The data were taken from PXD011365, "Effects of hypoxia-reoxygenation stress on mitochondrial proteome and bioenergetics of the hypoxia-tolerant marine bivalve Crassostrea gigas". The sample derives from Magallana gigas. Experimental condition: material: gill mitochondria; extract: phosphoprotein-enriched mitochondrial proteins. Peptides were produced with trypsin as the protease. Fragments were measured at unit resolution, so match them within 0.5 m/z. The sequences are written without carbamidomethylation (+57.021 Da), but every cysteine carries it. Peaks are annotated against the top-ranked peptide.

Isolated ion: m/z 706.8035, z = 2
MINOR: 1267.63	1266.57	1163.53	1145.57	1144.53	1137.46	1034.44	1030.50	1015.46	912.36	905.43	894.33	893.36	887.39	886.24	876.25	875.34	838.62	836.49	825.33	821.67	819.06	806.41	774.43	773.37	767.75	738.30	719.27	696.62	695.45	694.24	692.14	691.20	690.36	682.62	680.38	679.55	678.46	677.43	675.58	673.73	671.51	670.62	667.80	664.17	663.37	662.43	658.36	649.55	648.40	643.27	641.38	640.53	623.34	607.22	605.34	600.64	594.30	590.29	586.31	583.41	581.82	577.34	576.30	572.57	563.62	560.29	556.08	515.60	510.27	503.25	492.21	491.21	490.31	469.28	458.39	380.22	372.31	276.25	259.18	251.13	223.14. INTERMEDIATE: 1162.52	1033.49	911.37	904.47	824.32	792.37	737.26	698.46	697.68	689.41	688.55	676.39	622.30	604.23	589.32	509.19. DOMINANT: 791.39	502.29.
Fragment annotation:
276.25	y2+ +EK
502.29	y4+ +PE
589.32	y5+ +S
676.39	y6+ +S
791.39	y7+ +D
904.47	y8+ +I
1033.49	y9+ +E
1162.52	y10+ +E
581.82	y10++
251.13	b2+ +SY
380.22	b3+ +E
509.19	b4+ +E
622.30	b5+ +I
737.26	b6+ +D
824.32	b7+ +S
911.37	b8+ +S
1137.46	b10+ +PE
1266.57	b11+ +E
259.18	y2-NH3+
658.36	y6-H2O+
773.37	y7-H2O+
1015.46	y9-H2O+
1144.53	y10-H2O+
491.21	b4-H2O+
604.23	b5-H2O+
719.27	b6-H2O+
806.41	b7-H2O+
893.36	b8-H2O+
223.14	a2+
594.30	a5+
697.68	parent-H2O++
503.25	y4+ 13C
510.27	b4+ 13C
590.29	y5+ 13C
605.34	b5-H2O+ 13C
623.34	b5+ 13C
677.43	y6+ 13C
738.30	b6+ 13C
792.37	y7+ 13C
825.33	b7+ 13C
894.33	b8-H2O+ 13C
905.43	y8+ 13C
912.36	b8+ 13C
1034.44	y9+ 13C
1163.53	y10+ 13C
1267.63	b11+ 13C
Proposed sequence: SYEEIDSSPEEK (0.99)
Mods: none | Formula: C59H89N13O27 | Calculated mass: 1411.5991 Da | Bonds covered: 9 of 11 | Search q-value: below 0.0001 | Observed mass: 1411.592 Da | Stretches of unproven order: S1-Y2, P9-E10